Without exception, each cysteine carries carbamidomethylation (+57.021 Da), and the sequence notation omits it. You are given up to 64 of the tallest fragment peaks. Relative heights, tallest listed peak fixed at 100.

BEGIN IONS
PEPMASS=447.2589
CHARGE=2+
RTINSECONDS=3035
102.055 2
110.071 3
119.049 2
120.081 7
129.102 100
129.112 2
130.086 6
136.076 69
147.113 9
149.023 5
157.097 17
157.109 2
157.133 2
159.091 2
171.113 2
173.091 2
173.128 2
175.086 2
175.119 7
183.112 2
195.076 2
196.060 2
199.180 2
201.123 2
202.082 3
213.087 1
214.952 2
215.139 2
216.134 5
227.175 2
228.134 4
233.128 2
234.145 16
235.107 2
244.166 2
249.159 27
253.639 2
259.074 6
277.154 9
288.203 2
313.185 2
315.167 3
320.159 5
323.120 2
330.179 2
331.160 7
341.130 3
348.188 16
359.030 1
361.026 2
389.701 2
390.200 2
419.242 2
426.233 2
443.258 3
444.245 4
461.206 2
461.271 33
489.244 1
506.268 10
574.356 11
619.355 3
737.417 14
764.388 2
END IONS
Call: GVYILNSK
Confidence in the match: 0.99
Modifications: none | Elemental formula: C41H68N10O12 | Share of listed intensity explained: 78% | Bonds covered: 6 of 7 | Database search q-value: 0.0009 | Measured neutral mass: 892.503 Da
Peak labels: 129.10 (a2), 130.09 (y1-NH3), 136.08 (Y immonium), 147.11 (y1), 157.10 (b2), 199.18 (int. IL-CO), 202.08 (int. NS), 216.13 (y2-H2O), 227.18 (int. IL), 228.13 (int. LN), 234.15 (y2), 249.16 (int. YI-CO), 277.15 (int. YI), 315.17 (int. LNS), 320.16 (b3), 330.18 (y3-H2O), 331.16 (y3-NH3), 348.19 (y3), 443.26 (y4-H2O), 444.25 (y4-NH3), 461.27 (y4), 574.36 (y5), 737.42 (y6)

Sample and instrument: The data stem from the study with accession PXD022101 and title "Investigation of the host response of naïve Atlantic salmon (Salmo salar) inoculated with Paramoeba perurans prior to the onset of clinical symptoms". Sample species: Salmo salar. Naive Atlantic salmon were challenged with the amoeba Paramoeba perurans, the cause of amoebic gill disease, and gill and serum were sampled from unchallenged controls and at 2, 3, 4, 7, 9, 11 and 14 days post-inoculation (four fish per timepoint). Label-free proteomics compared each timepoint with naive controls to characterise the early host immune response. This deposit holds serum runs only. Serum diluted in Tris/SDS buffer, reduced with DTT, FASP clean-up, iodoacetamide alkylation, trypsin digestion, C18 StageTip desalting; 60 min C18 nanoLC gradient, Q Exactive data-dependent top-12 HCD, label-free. Sample conditions: material: blood serum. Digestion protease: trypsin. Acquisition details: instrument Q Exactive, fragmentation HCD.